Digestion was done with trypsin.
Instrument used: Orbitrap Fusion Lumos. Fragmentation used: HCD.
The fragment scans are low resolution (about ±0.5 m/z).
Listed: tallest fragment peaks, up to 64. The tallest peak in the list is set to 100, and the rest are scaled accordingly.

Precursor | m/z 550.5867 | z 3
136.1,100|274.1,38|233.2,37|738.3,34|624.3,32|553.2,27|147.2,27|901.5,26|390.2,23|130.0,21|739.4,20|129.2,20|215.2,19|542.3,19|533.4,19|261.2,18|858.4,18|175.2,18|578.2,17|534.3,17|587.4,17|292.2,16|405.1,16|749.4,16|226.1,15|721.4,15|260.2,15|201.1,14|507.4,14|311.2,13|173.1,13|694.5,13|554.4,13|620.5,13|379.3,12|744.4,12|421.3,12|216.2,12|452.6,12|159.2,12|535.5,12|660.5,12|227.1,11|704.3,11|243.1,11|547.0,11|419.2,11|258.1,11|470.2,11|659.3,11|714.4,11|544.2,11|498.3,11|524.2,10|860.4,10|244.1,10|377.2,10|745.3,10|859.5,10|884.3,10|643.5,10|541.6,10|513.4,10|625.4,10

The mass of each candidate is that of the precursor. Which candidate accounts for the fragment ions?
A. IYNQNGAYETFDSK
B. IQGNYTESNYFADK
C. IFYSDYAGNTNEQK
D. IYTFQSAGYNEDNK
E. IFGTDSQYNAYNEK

E fits best. Match counts for b and y ions: 2 for A, 4 for B, 3 for C, 2 for D and 10 for E.

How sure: 99%
Fragment matches: 136.1 (Y immonium) | 147.2 (y1) | 233.2 (a2) | 243.1 (b2-18) | 261.2 (b2) | 390.2 (y3) | 419.2 (b4) | 553.2 (y4) | 554.4 (y4 13C) | 624.3 (y5) | 625.4 (y5 13C) | 738.3 (y6) | 739.4 (y6 13C) | 749.4 (b7) | 901.5 (y7)